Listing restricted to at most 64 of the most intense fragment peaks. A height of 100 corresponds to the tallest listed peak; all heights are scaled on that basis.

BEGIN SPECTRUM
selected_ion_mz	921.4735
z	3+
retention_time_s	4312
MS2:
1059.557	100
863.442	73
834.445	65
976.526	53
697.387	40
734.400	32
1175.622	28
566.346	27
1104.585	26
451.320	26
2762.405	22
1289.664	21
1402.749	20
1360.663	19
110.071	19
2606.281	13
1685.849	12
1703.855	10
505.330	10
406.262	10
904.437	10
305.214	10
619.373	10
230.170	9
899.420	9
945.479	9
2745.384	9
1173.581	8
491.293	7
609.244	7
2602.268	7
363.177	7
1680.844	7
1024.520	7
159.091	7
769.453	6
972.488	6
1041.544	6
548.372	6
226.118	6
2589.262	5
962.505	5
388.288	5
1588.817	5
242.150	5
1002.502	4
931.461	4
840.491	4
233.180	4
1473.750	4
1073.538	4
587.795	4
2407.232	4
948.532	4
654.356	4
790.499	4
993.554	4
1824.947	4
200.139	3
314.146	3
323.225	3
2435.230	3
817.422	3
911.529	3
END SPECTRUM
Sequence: (tmtpro)-TVNDELQANIWDPQHMDK(tmtpro)
Conf.: 0.99
Alternatives: none
Modified residues: a TMTpro tag on the N-terminus and a TMTpro tag on K18
Chemical formula: C108[13C]14H190N28[15N]4O38S
Precursor error: -0.1 ppm
Intensity explained: 82%
Backbone bonds with an ion: 17 of 17
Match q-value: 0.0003
Source protein: EFR3 homolog B (Efr3b, A0A8I5ZM57)
Organism: Rattus norvegicus
Measured neutral mass: 2761.399 Da
Order taken from the database: none
Peak annotations:
110.071 imm H
159.091 imm W
226.118 internal-PQ
242.150 internal-LQ
305.214 tag ion
314.146 internal-QAN
363.177 internal-PQH
406.262 b1
451.320 y1
505.330 b2
566.346 y2
587.795 y7++
609.244 internal-PQHMD
619.373 b3
697.387 y3
734.400 b4
817.422 y4-NH3
834.445 y4
863.442 b5
945.479 y5-NH3
948.532 a6
962.505 y5
976.526 b6
1024.520 b15-H2O++
1041.544 y6-H2O
1059.557 y6
1104.585 b7
1175.622 b8
1289.664 b9
1360.663 y8
1402.749 b10
1473.750 y9
1588.817 b11
1685.849 b12-H2O
1703.855 b12
2762.405 prec

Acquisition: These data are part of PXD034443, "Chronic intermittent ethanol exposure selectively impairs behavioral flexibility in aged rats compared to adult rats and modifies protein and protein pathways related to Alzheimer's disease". Material from Rattus norvegicus was analysed. The protease here was trypsin. Measured on Q Exactive HF.